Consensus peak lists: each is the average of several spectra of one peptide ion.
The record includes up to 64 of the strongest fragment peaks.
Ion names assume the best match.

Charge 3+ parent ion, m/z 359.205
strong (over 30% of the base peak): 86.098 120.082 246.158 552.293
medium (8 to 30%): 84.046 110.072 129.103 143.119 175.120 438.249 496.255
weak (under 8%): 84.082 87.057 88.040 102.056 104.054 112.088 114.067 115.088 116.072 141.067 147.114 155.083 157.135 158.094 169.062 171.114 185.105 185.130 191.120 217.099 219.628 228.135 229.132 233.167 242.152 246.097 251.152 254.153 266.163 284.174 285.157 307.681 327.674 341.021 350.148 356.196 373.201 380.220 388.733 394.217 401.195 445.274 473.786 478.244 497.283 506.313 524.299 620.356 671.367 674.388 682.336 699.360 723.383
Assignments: y1 +R = 175.12, y2 +A = 246.16, y4 +FL = 506.31, y5 +N = 620.36, y6++ +R = 388.73, y7++ +I = 445.27, y8++ +G = 473.79, y1-NH3 = 158.09, y2-NH3 = 229.13, y6-NH3++ = 380.22, b2-H2O = 169.06, b4-H2O = 438.25, b4-H2O++ = 219.63, b5-H2O = 552.29, b6-H2O = 699.36, a1 = 102.06, int. GI-CO = 143.12, int. LA-CO = 157.14, int. GI = 171.11, int. LA = 185.13, Imm-E-H2O = 84.05, Imm-L/I = 86.10, Imm-N = 87.06, Imm-R-NH3 = 112.09, Imm-F = 120.08
Top hit: EGIRNFLAR - firm, 99%
Formula: C47H78N16O13 | Monoisotopic mass: 1074.5934 Da | Matched intensity: 72% | Taxon: Escherichia coli | Stretches of unproven order: F6-L7

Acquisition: The sample was prepared from Escherichia coli. Fragmentation type: HCD.